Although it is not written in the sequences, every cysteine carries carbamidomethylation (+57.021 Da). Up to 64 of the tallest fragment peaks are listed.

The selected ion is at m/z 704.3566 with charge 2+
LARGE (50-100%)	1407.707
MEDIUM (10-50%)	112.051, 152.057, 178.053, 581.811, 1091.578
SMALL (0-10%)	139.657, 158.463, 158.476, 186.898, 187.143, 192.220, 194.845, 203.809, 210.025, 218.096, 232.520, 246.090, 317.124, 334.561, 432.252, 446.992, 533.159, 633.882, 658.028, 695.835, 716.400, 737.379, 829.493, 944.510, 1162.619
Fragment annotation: 581.811 y10^2, 1091.578 y9, 1162.619 y10, 246.090 b2, 716.400 y6, 829.493 y7, 944.510 y8, 317.124 b3, 695.835 p-NH3^2, 218.096 a2
Putative peptide: NMAFDLGEKNIR
Confidence: 90%
Formula: C60H98N18O19S
Cleavages seen: 5 of 11
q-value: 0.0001
Protein's organism: Escherichia coli
Observed mass: 1406.699 Da

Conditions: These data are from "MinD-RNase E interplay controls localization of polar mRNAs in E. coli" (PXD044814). Sample species: Escherichia coli. Sample conditions: strain: chi1488 (minicell-producing); material: minicells (cell poles); extract: anti-GFP pull-down of MS2-GFP-bound RNA, on-bead tryptic digest. Digested with trypsin. Instrument | Q Exactive Plus. Fragment peaks have been charge-reduced to 1+ wherever their charge could be determined.